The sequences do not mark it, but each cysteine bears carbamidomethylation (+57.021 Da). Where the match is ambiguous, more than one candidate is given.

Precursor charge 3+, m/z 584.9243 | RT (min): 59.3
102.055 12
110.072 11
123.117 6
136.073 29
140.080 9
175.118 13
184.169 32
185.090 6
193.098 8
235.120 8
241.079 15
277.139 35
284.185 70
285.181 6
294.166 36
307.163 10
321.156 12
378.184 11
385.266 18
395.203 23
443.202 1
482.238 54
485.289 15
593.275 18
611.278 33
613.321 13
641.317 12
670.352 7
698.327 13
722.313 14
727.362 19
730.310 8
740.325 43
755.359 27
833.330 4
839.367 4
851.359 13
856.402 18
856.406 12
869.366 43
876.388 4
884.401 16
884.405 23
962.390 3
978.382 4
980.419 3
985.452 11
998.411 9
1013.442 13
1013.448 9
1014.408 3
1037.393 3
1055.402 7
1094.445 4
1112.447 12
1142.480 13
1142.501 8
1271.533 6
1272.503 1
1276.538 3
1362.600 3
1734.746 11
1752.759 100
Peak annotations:
1752.76 → precursor
482.24 → y4
740.33 → y6
869.37 → y7
294.17 → b2
277.14 → b2-17
611.28 → y5
136.07 → immonium Y
755.36 → b7
395.20 → y3
727.36 → a7
593.28 → y5-18
884.40 → b8
722.31 → y6-18
851.36 → y7-18
175.12 → y1
1142.48 → b10
1013.44 → b9
698.33 → b6
613.32 → a5
641.32 → b5
856.41 → a8
102.06 → immonium E
321.16 → b5^2+
1112.45 → y10
985.45 → a9
378.18 → b7^2+
110.07 → immonium H
998.41 → y8
730.31 → y13^2+
185.09 → int. PS
1271.53 → b11
1094.45 → y10-18
Peptide call: HRPSYGGEEEESGYR, 99%
Formula: C73H105N23O28
Mass error: +0.6 ppm
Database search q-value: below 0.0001
Measured neutral mass: 1751.751 Da

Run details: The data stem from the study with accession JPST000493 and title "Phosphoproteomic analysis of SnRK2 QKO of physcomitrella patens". Recorded for this sample: organism: Physcomitrella patens. Digest: trypsin. The measurements were made on TripleTOF 5600.